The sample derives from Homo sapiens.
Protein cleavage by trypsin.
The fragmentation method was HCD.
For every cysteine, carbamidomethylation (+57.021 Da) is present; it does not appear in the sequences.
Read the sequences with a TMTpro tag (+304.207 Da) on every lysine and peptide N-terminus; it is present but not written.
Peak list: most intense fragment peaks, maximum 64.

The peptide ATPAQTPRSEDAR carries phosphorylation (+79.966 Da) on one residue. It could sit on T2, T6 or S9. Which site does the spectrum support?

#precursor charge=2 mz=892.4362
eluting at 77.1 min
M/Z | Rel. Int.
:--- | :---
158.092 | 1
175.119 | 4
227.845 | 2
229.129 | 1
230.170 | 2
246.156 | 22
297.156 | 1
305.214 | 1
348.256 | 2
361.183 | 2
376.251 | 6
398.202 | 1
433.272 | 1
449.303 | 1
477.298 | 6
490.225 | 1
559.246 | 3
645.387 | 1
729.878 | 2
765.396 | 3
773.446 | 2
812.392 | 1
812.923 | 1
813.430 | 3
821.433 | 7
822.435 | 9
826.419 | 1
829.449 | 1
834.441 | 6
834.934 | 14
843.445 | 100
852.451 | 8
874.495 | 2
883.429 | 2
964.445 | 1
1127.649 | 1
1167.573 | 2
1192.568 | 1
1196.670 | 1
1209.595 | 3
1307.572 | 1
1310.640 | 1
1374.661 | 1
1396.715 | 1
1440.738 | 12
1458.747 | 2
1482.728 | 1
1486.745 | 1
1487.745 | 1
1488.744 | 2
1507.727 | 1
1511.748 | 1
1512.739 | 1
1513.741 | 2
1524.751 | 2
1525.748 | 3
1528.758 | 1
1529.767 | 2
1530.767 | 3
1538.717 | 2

The position is S9, as in ATPAQTPRS[Phospho]EDAR. Evidence: b(6) at 874.495 and b(8) at 1127.649. Fits S9. Does not fit T6. When tested against b(2) at 477.298, b(5) at 773.446 and b(6) at 874.495, the placement at S9 holds and the placement at T2 does not.

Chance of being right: 99%
Fragment assignments: 158.092: y(1)-NH3, 175.119: y(1), 229.129: y(2)-NH3, 246.156: y(2), 297.156: PAQ internal, 305.214: tag ion, 348.256: a(1), 361.183: y(3), 376.251: b(1), 398.202: TPAQ internal, 449.303: a(2), 477.298: b(2), 490.225: y(4), 559.246: y(5)-H3PO4, 645.387: b(4), 773.446: b(5), 812.392: y(7)-H3PO4, 843.445: p-H3PO4^2+, 874.495: b(6), 883.429: p-H2O^2+, 1127.649: b(8), 1196.670: b(9)-H3PO4, 1209.595: y(11)-H3PO4, 1307.572: y(11), 1310.640: y(12)-H3PO4, 1440.738: b(11)-H3PO4, 1538.717: b(11)